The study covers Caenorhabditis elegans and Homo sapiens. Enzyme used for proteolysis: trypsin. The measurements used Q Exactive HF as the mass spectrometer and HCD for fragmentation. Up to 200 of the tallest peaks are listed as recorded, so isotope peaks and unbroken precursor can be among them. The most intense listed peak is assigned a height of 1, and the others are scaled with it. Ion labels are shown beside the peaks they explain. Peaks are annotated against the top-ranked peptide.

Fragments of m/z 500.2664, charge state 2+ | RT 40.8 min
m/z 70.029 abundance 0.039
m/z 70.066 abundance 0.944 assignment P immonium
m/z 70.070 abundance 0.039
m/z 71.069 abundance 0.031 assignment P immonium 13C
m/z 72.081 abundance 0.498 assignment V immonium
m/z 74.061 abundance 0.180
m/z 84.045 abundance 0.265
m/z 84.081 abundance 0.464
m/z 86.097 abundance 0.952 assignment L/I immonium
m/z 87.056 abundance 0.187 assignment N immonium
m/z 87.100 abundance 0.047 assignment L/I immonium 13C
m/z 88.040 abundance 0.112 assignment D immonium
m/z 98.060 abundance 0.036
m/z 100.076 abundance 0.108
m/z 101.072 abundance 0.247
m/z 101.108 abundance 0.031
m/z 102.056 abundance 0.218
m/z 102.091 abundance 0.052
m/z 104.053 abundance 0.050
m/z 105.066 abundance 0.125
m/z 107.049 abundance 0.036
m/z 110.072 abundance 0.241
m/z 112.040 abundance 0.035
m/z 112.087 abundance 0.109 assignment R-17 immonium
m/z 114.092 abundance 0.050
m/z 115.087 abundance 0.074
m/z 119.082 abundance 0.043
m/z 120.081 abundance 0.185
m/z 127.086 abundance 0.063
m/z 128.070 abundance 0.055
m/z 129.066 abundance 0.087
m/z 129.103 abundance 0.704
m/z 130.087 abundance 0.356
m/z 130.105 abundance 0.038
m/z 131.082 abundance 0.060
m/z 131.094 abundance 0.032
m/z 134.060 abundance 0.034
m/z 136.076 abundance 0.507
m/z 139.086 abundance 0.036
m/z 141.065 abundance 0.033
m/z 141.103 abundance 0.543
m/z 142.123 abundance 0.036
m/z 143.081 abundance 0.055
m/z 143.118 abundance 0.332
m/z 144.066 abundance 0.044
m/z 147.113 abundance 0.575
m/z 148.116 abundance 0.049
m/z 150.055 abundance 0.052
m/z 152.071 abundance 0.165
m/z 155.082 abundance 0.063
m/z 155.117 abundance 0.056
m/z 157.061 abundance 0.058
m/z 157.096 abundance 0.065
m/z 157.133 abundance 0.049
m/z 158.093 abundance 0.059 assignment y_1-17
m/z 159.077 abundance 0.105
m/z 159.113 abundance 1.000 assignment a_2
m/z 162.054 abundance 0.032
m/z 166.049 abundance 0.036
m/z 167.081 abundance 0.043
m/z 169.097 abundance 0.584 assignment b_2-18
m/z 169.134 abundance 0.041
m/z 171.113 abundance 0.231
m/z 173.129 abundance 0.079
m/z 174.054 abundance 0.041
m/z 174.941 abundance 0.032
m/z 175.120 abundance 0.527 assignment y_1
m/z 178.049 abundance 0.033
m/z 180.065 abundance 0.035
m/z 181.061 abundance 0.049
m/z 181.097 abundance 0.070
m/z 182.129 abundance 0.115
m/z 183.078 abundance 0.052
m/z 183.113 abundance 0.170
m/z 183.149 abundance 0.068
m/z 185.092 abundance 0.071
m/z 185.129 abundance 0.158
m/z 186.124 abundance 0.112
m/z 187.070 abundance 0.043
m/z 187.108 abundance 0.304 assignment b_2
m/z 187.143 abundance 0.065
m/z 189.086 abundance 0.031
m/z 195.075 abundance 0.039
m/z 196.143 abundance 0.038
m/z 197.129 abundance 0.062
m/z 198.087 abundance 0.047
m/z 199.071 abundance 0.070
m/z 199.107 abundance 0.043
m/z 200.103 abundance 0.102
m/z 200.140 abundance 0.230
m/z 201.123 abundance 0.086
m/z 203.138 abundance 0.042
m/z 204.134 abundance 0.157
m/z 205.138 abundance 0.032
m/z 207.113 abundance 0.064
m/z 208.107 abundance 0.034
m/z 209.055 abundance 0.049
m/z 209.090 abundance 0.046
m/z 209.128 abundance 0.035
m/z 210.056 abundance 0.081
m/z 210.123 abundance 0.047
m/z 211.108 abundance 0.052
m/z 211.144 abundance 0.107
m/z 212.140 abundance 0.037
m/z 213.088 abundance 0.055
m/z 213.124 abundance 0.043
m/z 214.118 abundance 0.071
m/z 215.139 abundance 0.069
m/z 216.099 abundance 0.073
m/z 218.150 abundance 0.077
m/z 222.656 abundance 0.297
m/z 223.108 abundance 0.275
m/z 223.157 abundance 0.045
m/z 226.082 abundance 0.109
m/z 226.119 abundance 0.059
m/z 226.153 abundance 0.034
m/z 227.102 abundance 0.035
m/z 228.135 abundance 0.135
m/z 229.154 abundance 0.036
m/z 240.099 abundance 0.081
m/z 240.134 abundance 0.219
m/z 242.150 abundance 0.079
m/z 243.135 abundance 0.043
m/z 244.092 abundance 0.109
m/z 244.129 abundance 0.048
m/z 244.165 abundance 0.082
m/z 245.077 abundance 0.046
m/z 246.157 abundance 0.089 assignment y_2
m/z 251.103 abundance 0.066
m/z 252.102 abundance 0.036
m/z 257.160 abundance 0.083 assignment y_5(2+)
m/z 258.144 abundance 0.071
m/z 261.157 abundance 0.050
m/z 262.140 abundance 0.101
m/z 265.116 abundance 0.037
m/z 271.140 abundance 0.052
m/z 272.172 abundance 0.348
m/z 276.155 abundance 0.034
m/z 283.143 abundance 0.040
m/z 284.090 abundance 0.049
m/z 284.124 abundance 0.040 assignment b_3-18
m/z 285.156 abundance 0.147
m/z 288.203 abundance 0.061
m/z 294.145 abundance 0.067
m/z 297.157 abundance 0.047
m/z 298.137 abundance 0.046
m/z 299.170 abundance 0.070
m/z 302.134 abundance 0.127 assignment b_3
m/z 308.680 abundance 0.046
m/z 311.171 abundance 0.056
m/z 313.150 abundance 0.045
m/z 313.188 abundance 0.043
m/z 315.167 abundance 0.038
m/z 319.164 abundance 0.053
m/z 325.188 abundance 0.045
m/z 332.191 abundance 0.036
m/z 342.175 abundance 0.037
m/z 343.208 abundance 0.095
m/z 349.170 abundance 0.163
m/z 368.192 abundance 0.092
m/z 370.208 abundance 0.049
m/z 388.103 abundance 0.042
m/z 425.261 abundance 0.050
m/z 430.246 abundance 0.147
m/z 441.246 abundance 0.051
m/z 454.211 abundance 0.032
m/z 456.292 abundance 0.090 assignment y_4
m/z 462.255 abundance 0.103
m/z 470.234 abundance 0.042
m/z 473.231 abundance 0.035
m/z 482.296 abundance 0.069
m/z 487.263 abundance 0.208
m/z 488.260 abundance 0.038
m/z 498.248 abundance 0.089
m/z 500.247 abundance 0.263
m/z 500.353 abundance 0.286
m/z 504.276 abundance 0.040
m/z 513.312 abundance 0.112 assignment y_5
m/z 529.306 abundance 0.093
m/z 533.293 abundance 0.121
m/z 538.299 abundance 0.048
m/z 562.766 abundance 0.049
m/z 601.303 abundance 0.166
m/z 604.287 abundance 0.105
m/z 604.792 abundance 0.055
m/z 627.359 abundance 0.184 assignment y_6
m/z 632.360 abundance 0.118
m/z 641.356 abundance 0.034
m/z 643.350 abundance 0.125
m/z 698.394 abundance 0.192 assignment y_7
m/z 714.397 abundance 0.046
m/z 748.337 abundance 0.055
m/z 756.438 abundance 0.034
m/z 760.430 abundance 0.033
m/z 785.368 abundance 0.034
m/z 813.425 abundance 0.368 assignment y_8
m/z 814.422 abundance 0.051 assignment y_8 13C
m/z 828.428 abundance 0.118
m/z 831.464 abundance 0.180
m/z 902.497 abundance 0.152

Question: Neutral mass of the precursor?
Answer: Result 998.518 Da; calc: (m/z − 1.00728) × 2.

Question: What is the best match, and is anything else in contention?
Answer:
- SVDANGPLAR | 99%